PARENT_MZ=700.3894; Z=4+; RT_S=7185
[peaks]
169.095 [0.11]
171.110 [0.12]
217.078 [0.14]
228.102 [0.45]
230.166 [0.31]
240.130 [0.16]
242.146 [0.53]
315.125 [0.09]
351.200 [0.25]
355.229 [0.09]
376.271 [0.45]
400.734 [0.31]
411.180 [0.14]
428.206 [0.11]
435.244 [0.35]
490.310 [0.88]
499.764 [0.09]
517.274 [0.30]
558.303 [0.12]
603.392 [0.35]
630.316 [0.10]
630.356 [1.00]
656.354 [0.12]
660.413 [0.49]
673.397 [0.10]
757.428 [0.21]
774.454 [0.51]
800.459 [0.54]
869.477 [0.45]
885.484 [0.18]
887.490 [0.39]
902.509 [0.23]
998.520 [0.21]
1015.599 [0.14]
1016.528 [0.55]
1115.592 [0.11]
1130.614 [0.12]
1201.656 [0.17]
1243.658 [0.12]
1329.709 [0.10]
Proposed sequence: (tmt)-ASELAVSEVAGLLQADLQNGLNK(tmt), probability 99%
Elemental formula: C116[13C]8H210N30[15N]2O40
Error: -10.9 ppm
Intensity explained: 81%
Backbone bonds with an ion: 17 of 22
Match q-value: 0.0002
From protein: Calcium-transporting ATPase type 2C member 1 (Atp2c1, Q80XR2)
Position in protein: 26-48
Marked peaks: 171.110 int. AV, 217.078 int. SE, 230.166 tag ion, 242.146 int. LQ, 315.125 int. QAD, 355.229 int. LLQ, 376.271 y(1), 428.206 int. LQAD, 490.310 y(2), 517.274 b(3), 603.392 y(3), 630.356 b(4), 656.354 y(10)-H2O^2+, 660.413 y(4), 757.428 y(5)-NH3, 774.454 y(5), 800.459 b(6), 869.477 b(7)-H2O, 885.484 y(6)-NH3, 887.490 b(7), 902.509 y(6), 998.520 b(8)-H2O, 1015.599 y(7), 1016.528 b(8), 1115.592 b(9), 1130.614 y(8), 1201.656 y(9), 1243.658 b(11), 1329.709 y(10)

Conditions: Material from Mus musculus was analysed. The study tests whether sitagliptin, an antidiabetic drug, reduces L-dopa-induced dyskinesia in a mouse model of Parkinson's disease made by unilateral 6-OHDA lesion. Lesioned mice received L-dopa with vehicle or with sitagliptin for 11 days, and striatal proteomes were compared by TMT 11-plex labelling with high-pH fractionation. Sample details: run type: fraction series; material: striatum; mixed conditions: vehicle + L-dopa and sitagliptin + L-dopa; fraction: fraction 09. The enzyme used for digestion was trypsin. Acquisition: HCD on Orbitrap Exploris 240.